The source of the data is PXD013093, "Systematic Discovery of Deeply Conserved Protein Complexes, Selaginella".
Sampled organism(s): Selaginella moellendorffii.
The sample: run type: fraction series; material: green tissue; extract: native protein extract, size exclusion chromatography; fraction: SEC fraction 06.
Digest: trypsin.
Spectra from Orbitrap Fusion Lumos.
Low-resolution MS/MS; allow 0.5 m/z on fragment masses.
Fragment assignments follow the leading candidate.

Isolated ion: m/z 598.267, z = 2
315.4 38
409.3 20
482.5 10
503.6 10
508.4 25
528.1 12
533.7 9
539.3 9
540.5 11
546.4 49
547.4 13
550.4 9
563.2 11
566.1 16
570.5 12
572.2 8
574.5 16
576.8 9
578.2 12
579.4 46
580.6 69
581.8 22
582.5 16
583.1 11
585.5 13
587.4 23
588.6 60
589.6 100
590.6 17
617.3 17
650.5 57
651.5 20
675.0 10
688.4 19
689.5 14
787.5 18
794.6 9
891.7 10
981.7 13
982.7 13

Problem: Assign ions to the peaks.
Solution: y3 409.3 | y4 508.4 | y5 579.4 | y6 650.5 | b5 546.4 | b6 617.3 | b7 688.4 | b8 787.5 | prec-18^2 589.6 | b5 13C 547.4 | y6 13C 651.5

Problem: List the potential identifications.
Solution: DTDDVAAVM[Oxidation]SR, probability 99%

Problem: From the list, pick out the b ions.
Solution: b5, b6, b7 and b8.

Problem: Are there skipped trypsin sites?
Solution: It has none.